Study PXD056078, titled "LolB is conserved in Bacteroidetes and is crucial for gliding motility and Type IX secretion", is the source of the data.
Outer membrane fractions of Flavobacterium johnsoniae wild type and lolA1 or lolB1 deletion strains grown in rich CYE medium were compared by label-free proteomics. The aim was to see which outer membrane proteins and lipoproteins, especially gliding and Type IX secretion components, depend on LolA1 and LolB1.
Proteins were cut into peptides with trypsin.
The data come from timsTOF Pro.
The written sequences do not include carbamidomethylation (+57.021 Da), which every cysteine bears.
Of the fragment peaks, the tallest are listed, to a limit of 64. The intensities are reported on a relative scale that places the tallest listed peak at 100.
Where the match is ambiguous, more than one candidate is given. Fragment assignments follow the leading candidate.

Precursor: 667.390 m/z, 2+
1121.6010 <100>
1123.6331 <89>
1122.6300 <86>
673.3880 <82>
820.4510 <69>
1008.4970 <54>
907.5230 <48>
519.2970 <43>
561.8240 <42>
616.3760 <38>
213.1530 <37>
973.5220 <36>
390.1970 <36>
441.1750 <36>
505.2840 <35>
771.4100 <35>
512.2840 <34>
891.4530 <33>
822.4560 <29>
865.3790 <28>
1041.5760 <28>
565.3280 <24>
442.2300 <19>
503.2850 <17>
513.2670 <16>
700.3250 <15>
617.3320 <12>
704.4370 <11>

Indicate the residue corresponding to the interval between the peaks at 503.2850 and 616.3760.
Taking the difference yields 113.0910, in agreement with leucine or isoleucine (L/I), residue mass 113.0841.

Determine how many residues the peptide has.
The peptide has 13 residues.

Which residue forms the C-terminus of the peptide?
K, that is, lysine.

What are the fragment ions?
390.1970 (y4) | 503.2850 (y5 +L) | 616.3760 (y6 +L) | 673.3880 (y7 +G) | 820.4510 (y8 +F) | 1121.6010 (y11 +LST)

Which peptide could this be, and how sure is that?
IVLSTFGLLGEGK, probability 99%